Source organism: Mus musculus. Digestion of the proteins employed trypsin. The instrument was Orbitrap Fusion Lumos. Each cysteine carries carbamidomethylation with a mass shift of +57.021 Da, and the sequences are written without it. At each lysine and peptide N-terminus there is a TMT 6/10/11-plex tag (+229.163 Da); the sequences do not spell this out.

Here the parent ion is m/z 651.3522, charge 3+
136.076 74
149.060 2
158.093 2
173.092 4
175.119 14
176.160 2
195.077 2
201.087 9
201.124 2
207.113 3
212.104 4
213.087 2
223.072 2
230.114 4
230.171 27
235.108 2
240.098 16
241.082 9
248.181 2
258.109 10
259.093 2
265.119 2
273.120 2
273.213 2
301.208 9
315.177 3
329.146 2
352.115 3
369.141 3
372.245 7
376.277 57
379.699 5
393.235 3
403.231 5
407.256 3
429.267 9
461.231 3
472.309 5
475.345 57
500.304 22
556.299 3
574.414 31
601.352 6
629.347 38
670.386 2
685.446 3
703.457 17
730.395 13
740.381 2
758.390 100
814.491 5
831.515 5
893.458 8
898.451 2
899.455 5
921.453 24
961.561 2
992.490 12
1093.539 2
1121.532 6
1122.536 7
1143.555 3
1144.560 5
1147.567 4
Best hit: AAGAEEYAQ[+0.9840]QEVVK, 99%
Modifications: deamidation on Q9
Monoisotopic mass: 1951.0304 Da
Error: +2.2 ppm
Share of listed intensity explained: 85%
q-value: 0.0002
Species: Mus musculus
Observed mass: 1951.035 Da
Peaks accounted for:
136.076,Imm-Y
173.092,int AE-CO
201.087,int AE
207.113,int YA-CO
230.114,int Q[+0.9840]Q-CO
230.171,tag ion
235.108,int YA
241.082,int EE-H2O
258.109,int Q[+0.9840]Q
259.093,int EE
273.213,a1+
301.208,b1+
329.146,int AQ[+0.9840]Q
372.245,b2+
376.277,y1+
407.256,y5-H2O++
429.267,b3+
472.309,a4+
475.345,y2+
500.304,b4+
574.414,y3+
601.352,a5+
629.347,b5+
685.446,y4-H2O+
703.457,y4+
730.395,a6+
740.381,b6-H2O+
758.390,b6+
814.491,y5-NH3+
831.515,y5+
893.458,a7+
921.453,b7+
992.490,b8+
1093.539,a9+
1121.532,b9+
1122.536,b9+ isotope